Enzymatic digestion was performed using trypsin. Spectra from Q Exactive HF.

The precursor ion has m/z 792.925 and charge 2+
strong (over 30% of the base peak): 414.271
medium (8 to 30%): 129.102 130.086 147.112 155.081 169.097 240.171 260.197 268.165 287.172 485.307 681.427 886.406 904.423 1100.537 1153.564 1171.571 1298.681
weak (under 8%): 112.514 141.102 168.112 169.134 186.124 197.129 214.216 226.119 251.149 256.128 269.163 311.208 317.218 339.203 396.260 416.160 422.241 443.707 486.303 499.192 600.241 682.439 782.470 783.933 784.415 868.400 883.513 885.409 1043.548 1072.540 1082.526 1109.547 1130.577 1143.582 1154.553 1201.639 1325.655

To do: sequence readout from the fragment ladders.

Precursor m/z 792.925 at 2+ works out to 1583.835 Da neutral mass.

From a start of water plus a proton (19.018), the y ions read from the C-terminal end:
y1 147.112: +128.094 = K
y2 260.197: +113.085 = L/I
y3 317.218: +57.021 = G
y4 414.271: +97.053 = P
y5 485.307: +71.036 = A
y7 681.427: +196.120 = a mass that would fit P + V
y8 782.470: +101.043 = T
y9 883.513: +101.043 = T
y10 1043.548: +160.035 = C(+57.02)
y11 1130.577: +87.029 = S
y13 1298.681: +168.104 = a mass that would fit A + P
Interval from the last y ion to the full peptide (MH+): 286.16 = a gap that this step does not resolve

b series, read from the N-terminus, starting from a proton (1.007):
b2 186.124: +185.117 = a mass that would fit G + K
b3 287.172: +101.048 = T
b ion 904.423: +617.251 = a gap that this step does not resolve
b ion 1100.537: +196.114 = a mass that would fit P + V
b ion 1171.571: +71.034 = A
b ion 1325.655: +154.084 = a mass that would fit G + P
Delta (MH+ - H2O - last b): 241.18 = a mass that would fit K + L/I

The steps fix (185.117 Da)T(168.104 Da)SC[Carbamidomethyl]TT(196.114 Da)APGLK, where a mass stands for residues that they leave open. Each L may be isoleucine.

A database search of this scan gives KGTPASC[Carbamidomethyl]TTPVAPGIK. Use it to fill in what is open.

The gap of 185.117 is KG, calculated 185.116.
The gap of 168.104 is PA, calculated 168.090.
The gap of 196.114 is PV, calculated 196.121.
Its calculated mass is 1583.834 Da, and the precursor gives 1583.835.

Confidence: secure, 99%
Fragment annotation:
  147.112 y1+
  260.197 y2+
  317.218 y3+
  414.271 y4+
  485.307 y5+
  681.427 y7+
  782.470 y8+
  883.513 y9+
  1043.548 y10+
  1130.577 y11+
  1201.639 y12+
  1298.681 y13+
  186.124 b2+
  287.172 b3+
  904.423 b9+
  1100.537 b11+
  1171.571 b12+
  1325.655 b14+
  129.102 y1-H2O+
  130.086 y1-NH3+
  396.260 y4-H2O+
  168.112 b2-H2O+
  169.097 b2-NH3+
  269.163 b3-H2O+
  886.406 b9-H2O+
  443.707 b9-H2O++
  1082.526 b11-H2O+
  1153.564 b12-H2O+
  1154.553 b12-NH3+
  1072.540 a11+
  1143.582 a12+
  783.933 precursor-H2O++
  784.415 precursor-NH3++
  155.081 internal-PG
  169.134 internal-PV-CO
  197.129 internal-PV
  226.119 internal-APG
  256.128 internal-GTP
  268.165 internal-PVA
  339.203 internal-APGI
  416.160 internal-PASC[Carbamidomethyl]
  422.241 internal-PVAPG